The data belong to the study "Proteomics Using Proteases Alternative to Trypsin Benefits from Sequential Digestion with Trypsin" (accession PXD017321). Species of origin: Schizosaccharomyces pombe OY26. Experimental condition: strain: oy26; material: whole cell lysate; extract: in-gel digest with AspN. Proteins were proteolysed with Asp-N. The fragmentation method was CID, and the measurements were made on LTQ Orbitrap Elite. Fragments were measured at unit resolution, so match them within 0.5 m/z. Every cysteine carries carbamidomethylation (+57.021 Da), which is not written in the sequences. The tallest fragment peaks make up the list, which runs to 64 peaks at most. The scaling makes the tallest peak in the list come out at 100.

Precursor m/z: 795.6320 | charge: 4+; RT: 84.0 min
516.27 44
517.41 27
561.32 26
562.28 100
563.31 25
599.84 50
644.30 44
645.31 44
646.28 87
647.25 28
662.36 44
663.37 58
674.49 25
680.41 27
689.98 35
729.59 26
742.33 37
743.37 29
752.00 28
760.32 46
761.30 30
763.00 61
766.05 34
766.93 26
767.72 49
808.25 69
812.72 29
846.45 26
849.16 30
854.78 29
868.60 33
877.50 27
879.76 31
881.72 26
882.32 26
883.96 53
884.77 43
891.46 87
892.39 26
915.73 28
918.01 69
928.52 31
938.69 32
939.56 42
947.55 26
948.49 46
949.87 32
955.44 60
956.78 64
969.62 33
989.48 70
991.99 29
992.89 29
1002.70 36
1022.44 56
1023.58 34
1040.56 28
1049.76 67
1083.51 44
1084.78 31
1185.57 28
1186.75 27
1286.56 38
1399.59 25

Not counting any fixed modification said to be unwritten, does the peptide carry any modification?
No, none.

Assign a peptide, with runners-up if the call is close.
DMIRYEFKNSEGNPVITYMTKEQEEK [firm, 99%]

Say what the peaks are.
b(4) = 516.27; b(14)³⁺ = 561.32; y(5) = 662.36; y(14)-H2O²⁺ = 846.45; y(15)²⁺ = 883.96; y(7) = 891.46; y(7) isotope = 892.39; b(16)²⁺ = 947.55; y(16)²⁺ = 948.49; b(7) = 955.44; y(17)²⁺ = 991.99; y(8) = 1022.44; y(8) isotope = 1023.58; b(8) = 1083.51; y(9) = 1185.57; y(10) = 1286.56; y(11) = 1399.59

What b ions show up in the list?
b4, b7, b8, b14 and b16.

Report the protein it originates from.
Eukaryotic peptide chain release factor subunit 1 (sup45, P79063), residues 324 to 349.

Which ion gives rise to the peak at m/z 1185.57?
The identity of the m/z 1185.57 peak is y(9): the last 9 residues (YMTKEQEEK), charge 1+.

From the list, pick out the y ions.
y5, y7, y8, y9, y10, y11, y15, y16 and y17.